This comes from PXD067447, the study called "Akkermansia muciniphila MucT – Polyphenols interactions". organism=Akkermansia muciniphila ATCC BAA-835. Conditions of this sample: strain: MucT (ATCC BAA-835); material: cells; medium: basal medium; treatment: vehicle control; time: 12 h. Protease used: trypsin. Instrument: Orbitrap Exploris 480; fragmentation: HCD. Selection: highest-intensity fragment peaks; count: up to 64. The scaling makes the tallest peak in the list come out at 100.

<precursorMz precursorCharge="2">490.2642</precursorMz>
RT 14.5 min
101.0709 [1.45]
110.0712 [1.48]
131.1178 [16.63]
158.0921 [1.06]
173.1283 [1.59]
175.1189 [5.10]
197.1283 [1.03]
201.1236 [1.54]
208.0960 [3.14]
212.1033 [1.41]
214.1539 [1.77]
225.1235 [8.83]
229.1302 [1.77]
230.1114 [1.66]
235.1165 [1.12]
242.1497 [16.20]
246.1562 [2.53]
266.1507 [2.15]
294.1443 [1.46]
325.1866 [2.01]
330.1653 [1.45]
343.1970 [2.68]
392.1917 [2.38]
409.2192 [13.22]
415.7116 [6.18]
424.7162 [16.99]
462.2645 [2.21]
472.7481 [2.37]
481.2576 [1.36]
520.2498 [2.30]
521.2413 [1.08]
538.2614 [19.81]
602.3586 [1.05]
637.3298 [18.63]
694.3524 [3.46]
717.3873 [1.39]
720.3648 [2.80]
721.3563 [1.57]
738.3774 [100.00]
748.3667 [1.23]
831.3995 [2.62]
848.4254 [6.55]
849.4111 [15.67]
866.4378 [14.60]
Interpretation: IQTVEYAR
Confidence: 99%
Mods: none; Molecular formula: C43H70N12O14; Calculated mass: 978.5134 Da; Error: +0.4 ppm; Backbone bonds with an ion: 7 of 7; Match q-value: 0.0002; Protein match: CTP synthase (pyrG, B2ULX0); Residues: 364-371; Organism: Akkermansia muciniphila; Order not shown by the fragments: none
Peak labels:
y1 +R: 175.12
y2 +A: 246.16
y3 +Y: 409.22
y4 +E: 538.26
y5 +V: 637.33
y6 +T: 738.38
y7 +Q: 866.44
b2 +IQ: 242.15
b3 +T: 343.20
y1-NH3: 158.09
y2-NH3: 229.13
y3-NH3: 392.19
y4-H2O: 520.25
y6-H2O: 720.36
y6-NH3: 721.36
y7-H2O: 848.43
y7-NH3: 849.41
y7-H2O++: 424.72
b2-NH3: 225.12
b3-H2O: 325.19
a2: 214.15
prec-H2O++: 481.26
int TV-CO: 173.13
int TV: 201.12
int QT-H2O: 212.10
int QT: 230.11
int TVE: 330.17
immonium Q: 101.07